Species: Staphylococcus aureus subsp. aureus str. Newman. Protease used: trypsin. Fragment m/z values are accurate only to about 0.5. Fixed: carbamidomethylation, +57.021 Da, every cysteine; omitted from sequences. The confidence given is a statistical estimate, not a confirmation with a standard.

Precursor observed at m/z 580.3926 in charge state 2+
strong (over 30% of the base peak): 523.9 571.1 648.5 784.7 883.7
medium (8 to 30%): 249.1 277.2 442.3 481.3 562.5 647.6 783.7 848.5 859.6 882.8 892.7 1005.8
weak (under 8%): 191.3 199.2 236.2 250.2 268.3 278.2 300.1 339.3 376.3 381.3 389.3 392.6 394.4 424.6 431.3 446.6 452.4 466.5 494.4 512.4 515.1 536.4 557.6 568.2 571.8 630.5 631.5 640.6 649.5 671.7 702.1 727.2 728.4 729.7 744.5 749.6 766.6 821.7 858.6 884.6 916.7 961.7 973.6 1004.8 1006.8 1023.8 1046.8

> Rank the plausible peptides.
1. LYVK(+8)PVLALK(+8) (very strong)

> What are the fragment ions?
249.1 a2, 268.3 y2, 277.2 b2, 339.3 y3, 376.3 b3, 442.3 y8²⁺, 452.4 y4, 494.4 b4-H2O, 512.4 b4, 523.9 y9²⁺, 571.1 precursor-H2O²⁺, 630.5 y6-H2O, 648.5 y6, 649.5 y6 isotope, 784.7 y7, 821.7 b7, 883.7 y8, 884.6 y8 isotope, 892.7 b8, 1005.8 b9, 1006.8 b9 isotope, 1046.8 y9

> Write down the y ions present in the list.
y2, y3, y4, y6, y7, y8 and y9.